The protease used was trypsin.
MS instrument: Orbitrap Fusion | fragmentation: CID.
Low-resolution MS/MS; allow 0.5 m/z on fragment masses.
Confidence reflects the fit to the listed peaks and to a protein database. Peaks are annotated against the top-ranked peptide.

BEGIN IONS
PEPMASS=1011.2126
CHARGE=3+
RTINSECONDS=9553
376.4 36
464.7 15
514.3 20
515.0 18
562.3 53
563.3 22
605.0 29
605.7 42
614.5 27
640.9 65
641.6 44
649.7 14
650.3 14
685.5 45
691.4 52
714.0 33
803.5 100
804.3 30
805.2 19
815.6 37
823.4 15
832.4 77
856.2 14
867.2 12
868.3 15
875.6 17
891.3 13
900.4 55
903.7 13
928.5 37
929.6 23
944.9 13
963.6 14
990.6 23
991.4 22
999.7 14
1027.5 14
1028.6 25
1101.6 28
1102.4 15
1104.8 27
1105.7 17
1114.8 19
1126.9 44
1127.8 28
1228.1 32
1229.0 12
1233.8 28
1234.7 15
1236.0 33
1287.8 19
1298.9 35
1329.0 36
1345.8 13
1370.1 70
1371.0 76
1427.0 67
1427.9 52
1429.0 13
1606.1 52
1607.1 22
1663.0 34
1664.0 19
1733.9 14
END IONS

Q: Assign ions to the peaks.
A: y1 (376.4), y2 (562.3), y3 (691.4), y5 (875.6), y6 (990.6), y7 (1104.8), y8 (1233.8), y11 (1606.1), y11(2+) (803.5), y12 (1663.0), y12(2+) (832.4), y13 (1733.9), b5 (815.6), b6 (928.5), b8 (1126.9), b9 (1228.1), b10 (1298.9), b10(2+) (650.3), b11 (1370.1), b11(2+) (685.5), b12 (1427.0), b12(2+) (714.0), b15(2+) (900.4), b19(2+) (1114.8), b21(2+) (1236.0), b22(2+) (1329.0), y15-H2O(2+) (944.9), b15-H2O(2+) (891.3), y2 13C (563.3), b6 13C (929.6), y7 13C (1105.7), b8 13C (1127.8), b9 13C (1229.0), y8 13C (1234.7), b12 13C (1427.9), y11 13C (1607.1), y12 13C (1664.0)

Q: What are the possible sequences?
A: (tmt)-PYPEVIVVTAAGPQFENDALEWK(tmt), 99%

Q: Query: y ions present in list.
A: y1, y2, y3, y5, y6, y7, y8, y11, y12 and y13.

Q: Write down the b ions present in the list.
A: b5, b6, b8, b9, b10, b11, b12, b15, b19, b21 and b22.